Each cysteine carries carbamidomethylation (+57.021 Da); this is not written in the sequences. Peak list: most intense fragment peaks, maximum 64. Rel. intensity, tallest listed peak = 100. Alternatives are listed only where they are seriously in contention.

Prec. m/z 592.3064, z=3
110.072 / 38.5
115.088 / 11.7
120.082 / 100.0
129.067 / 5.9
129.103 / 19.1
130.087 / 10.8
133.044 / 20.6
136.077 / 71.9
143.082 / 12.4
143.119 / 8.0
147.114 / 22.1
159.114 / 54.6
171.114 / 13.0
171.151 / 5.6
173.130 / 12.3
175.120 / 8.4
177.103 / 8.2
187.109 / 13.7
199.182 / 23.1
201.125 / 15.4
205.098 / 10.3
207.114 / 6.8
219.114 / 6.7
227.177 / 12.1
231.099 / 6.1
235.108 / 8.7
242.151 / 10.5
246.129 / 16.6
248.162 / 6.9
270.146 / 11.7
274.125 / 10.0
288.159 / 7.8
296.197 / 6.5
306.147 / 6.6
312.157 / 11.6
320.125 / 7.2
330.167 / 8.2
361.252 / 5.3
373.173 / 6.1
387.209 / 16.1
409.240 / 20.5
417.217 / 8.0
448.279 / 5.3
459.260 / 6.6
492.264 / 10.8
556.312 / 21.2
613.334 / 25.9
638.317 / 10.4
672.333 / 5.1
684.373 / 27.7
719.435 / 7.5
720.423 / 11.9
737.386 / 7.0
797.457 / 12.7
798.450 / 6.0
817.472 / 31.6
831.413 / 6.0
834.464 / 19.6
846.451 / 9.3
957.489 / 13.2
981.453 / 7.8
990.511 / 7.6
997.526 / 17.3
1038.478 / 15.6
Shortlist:
* LGVYSQHSADQLDLTK	fairly confident
Calculated monoisotopic mass: 1773.8897 Da
Explained intensity: 21%
Protein match: ATP-binding cassette family ATPase (KRE30, Q5A2T2)
Protein positions: 459-474
Residues whose order the peaks leave open: V3-H7, S8-L14
Fragment matches: imm Y (136.077) | imm H (110.072) | y1 (147.114) | y1-H2O (129.103) | b2 (171.114) | y1-NH3 (130.087) | a2 (143.119) | y9 (990.511) | y2 (248.162) | y15^2 (831.413)
Probably mixed in: ILCLAGPPGTGK (2+), giving b2 (227.177) | b3 (387.209) | y5 (459.260) | y6 (556.312) | y7 (613.334) | y8 (684.373) | y9 (797.457) | y10 (957.489)

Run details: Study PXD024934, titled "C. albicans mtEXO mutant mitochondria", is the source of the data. The sample comes from Candida albicans. Sample conditions: material: isolated mitochondria; extract: FASP trypsin digest. The proteins were cleaved with trypsin. How were the spectra acquired? On LTQ Orbitrap Elite, using HCD.